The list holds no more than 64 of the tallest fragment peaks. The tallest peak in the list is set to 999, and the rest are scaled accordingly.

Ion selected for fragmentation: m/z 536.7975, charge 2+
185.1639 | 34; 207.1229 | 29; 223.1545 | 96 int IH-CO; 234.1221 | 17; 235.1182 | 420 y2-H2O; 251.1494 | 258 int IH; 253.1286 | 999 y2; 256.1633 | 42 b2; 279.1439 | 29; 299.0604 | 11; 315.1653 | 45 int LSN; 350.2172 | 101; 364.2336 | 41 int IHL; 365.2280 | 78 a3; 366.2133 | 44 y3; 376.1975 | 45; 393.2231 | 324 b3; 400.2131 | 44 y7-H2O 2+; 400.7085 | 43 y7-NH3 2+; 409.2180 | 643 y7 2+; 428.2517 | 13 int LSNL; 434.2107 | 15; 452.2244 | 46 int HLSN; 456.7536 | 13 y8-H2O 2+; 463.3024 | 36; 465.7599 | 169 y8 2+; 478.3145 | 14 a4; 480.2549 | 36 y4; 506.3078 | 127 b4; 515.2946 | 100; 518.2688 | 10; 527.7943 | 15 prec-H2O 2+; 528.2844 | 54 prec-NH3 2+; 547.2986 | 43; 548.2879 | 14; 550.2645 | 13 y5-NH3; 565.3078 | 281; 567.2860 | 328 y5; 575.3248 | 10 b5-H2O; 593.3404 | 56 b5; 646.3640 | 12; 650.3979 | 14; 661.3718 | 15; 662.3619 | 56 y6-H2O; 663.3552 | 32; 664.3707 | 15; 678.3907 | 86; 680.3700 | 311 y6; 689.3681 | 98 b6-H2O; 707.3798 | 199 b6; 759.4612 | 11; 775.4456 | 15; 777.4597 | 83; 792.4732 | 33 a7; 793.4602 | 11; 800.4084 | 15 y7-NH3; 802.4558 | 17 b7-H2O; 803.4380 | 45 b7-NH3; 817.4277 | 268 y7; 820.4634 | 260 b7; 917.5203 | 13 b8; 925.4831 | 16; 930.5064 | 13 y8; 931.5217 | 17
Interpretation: (carb)-VIHLSNLPH - firm, 99%
Modified residues: carbamylation on the N-terminus
Calculated monoisotopic mass: 1071.5825 Da
Explained intensity: 83%
Backbone bonds with an ion: 8 of 8
Source protein: Matrin-3 (MATR3, P43243)
Organism: Homo sapiens

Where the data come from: The biological source of the sample is Homo sapiens. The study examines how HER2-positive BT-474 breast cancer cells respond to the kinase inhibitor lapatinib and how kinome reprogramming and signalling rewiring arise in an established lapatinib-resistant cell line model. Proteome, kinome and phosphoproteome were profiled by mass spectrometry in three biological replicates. Sample conditions: strain: BT-474; material: cultured breast cancer cells; extract: full proteome, hydrophilic strong anion exchange fractionation; fraction: 6. Fragmentation was carried out by HCD.